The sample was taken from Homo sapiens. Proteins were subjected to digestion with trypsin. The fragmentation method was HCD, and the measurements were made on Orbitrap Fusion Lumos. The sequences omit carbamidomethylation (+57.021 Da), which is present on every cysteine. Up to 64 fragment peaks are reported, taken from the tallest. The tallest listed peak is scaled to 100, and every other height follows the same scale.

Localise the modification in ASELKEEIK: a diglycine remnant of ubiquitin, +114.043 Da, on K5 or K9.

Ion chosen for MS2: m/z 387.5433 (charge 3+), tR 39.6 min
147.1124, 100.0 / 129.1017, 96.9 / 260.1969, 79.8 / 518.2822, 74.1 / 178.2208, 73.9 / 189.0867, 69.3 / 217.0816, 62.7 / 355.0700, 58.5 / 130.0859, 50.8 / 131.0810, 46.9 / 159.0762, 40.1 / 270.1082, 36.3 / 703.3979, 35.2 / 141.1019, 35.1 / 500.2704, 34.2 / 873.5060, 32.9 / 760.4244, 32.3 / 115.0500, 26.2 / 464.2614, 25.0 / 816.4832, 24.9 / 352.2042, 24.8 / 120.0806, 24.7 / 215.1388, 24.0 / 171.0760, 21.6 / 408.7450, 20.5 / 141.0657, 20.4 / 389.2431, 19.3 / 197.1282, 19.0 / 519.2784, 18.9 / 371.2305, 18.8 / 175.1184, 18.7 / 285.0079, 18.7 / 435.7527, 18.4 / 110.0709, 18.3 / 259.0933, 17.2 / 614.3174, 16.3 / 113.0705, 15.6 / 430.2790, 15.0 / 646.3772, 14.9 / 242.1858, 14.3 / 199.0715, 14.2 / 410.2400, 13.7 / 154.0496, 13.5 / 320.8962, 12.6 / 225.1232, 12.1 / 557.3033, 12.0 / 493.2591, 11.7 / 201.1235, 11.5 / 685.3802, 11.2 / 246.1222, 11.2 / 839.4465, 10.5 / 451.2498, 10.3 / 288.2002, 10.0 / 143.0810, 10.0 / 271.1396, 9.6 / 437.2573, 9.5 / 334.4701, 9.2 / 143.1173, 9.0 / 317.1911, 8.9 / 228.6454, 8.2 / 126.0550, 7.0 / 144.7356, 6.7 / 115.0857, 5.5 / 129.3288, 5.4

The location is K5: ASELK(+114.04)EEIK. Agreement with y1 at 147.1124, y2 at 260.1969 and y4 at 518.2822 is found for K5 but not for K9.

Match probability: 0.99
Fragment annotation:
| m/z | ion |
|---|---|
| 147.1124 | y1 |
| 260.1969 | y2 |
| 389.2431 | y3 |
| 518.2822 | y4 |
| 760.4244 | y5 |
| 873.5060 | y6 |
| 437.2573 | y6 2+ |
| 159.0762 | b2 |
| 129.1017 | y1-H2O |
| 130.0859 | y1-NH3 |
| 242.1858 | y2-H2O |
| 371.2305 | y3-H2O |
| 500.2704 | y4-H2O |
| 493.2591 | y7-NH3 2+ |
| 141.0657 | b2-H2O |
| 270.1082 | b3-H2O |
| 131.0810 | a2 |
| 614.3174 | internal-ELK(+114.04)E |